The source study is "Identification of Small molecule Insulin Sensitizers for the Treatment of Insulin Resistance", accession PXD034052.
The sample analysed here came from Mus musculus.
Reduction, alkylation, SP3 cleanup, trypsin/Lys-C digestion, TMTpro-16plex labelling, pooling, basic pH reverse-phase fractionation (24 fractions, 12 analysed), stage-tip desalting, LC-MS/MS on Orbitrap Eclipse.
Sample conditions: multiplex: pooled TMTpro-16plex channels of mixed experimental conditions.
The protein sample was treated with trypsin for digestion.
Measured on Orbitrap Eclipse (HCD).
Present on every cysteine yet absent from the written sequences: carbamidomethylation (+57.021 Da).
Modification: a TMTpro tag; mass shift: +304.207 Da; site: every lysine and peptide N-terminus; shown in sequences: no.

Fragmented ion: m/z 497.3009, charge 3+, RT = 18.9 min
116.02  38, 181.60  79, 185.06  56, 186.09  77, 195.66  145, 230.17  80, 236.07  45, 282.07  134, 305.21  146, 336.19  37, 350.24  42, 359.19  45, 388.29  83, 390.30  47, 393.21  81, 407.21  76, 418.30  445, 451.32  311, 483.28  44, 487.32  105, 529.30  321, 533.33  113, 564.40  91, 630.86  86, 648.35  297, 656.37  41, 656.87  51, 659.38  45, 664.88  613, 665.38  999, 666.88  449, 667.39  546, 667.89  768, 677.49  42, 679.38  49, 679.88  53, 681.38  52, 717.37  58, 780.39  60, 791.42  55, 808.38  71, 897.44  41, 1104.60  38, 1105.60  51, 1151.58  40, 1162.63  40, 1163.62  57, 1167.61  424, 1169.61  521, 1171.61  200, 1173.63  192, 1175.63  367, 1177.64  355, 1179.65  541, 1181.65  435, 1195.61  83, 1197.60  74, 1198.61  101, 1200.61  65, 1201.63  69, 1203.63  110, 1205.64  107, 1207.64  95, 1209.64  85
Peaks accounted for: nothing assigned
Match: unknown
Measured neutral mass: 1488.881 Da